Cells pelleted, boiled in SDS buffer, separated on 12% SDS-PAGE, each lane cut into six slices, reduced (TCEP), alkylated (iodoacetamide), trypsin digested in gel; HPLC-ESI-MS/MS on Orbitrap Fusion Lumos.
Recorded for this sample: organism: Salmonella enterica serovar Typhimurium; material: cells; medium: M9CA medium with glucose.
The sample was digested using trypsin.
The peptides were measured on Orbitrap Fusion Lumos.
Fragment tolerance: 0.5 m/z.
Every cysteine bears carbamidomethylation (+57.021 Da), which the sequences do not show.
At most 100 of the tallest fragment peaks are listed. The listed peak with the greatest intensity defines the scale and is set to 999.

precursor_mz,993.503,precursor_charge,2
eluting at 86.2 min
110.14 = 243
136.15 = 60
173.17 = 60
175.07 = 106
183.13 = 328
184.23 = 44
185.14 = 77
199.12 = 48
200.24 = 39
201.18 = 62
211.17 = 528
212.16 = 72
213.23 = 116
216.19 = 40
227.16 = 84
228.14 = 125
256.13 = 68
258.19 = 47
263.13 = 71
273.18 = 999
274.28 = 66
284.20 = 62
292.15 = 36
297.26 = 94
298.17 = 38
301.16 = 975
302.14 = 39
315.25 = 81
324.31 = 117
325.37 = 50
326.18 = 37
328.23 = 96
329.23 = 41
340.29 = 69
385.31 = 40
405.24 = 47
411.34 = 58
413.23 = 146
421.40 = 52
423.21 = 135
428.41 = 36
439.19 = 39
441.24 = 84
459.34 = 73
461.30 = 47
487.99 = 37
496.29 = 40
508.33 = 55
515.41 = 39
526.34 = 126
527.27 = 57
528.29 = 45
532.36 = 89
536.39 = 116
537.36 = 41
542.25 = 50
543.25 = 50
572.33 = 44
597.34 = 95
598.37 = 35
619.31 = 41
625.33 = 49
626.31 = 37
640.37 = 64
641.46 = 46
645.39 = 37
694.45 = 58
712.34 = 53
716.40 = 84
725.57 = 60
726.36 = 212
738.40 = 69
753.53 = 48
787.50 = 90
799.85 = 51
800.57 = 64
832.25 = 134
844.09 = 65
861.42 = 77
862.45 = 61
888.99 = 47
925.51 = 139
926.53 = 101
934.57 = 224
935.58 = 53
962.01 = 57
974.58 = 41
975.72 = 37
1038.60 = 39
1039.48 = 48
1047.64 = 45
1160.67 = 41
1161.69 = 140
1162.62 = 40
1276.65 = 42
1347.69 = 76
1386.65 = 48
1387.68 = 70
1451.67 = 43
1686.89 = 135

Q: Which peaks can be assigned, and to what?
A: 175.07 -> y1; 274.28 -> y2; 459.34 -> y4; 925.51 -> y8; 1038.60 -> y9; 832.25 -> y15^2+; 211.17 -> b2; 324.31 -> b3; 421.40 -> b4; 536.39 -> b5; 256.13 -> y2-18; 328.23 -> y3-17; 441.24 -> y4-18; 183.13 -> a2; 508.33 -> a5; 136.15 -> imm. Y; 537.36 -> b5 isotope; 926.53 -> y8 isotope

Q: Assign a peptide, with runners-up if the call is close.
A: LPIPDPEGELGYVM(+15.99)NAVR
Conf.: 0.99

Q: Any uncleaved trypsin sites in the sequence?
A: No missed sites.

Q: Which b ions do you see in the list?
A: b2, b3, b4 and b5.